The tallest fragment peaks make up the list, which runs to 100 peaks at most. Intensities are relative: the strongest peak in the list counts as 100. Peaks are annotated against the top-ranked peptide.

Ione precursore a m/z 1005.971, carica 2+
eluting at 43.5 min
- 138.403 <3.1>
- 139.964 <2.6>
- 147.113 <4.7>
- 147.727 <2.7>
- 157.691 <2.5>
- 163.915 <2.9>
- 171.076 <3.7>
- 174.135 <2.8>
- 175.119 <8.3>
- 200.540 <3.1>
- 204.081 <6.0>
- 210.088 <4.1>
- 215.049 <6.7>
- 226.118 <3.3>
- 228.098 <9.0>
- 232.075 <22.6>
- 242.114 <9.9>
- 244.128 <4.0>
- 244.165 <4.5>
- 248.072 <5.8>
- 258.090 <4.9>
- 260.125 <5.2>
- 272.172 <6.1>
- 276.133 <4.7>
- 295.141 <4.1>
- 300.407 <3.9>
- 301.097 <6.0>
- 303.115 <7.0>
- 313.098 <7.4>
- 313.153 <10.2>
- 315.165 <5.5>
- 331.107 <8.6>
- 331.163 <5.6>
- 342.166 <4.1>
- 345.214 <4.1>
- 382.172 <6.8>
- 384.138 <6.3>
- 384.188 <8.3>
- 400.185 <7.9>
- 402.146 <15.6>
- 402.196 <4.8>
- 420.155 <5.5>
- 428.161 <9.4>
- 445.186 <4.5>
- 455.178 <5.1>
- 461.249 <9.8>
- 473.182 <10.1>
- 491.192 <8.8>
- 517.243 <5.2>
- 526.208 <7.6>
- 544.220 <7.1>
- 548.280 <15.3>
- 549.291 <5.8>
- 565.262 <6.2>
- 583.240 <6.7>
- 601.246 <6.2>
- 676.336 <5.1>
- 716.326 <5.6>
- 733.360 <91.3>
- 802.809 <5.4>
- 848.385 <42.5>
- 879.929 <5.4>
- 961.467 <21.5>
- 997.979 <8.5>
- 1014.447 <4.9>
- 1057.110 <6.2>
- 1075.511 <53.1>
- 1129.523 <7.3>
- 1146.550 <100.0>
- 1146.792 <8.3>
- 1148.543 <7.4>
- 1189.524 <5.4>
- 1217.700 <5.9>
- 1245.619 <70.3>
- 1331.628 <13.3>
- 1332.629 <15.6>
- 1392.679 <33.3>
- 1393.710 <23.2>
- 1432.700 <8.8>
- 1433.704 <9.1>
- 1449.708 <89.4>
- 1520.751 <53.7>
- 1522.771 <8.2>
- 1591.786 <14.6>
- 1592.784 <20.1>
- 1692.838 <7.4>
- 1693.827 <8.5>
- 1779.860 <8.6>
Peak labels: 175.119 [y1]; 204.081 [a2]; 226.118 [internal TAA-H2O]; 232.075 [b2]; 242.114 [internal STA-H2O]; 244.128 [internal TAA]; 248.072 [internal C(cam)S]; 260.125 [internal STA]; 276.133 [internal AGF]; 301.097 [b3-H2O]; 331.163 [internal STAA]; 400.185 [internal NIDG]; 402.146 [b4-H2O]; 420.155 [b4]; 461.249 [y4]; 473.182 [b5-H2O]; 491.192 [b5]; 544.220 [b6-H2O]; 548.280 [y5]; 565.262 [y11-NH3++]; 601.246 [b7-H2O]; 676.336 [y6]; 716.326 [y7-NH3]; 733.360 [y7]; 848.385 [y8]; 961.467 [y9]; 1075.511 [y10]; 1129.523 [y11-NH3]; 1146.550 [y11]; 1245.619 [y12]; 1392.679 [y13]; 1449.708 [y14]; 1520.751 [y15]; 1591.786 [y16]; 1592.784 [y16 iso1]; 1692.838 [y17]; 1693.827 [y17 iso1]; 1779.860 [y18]
Putative peptide: AC(cam)STAAGFVANIDGQSTNAR
Probability: 0.99
Modified residues: carbamidomethylation on C2
Chemical formula: C81H131N27O31S
Calculated mass: 2009.9225 Da
Cleavage: one end was not made by the enzyme

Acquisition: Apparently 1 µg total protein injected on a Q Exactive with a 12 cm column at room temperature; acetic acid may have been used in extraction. Digestion of the proteins employed trypsin. The fragments were produced by HCD.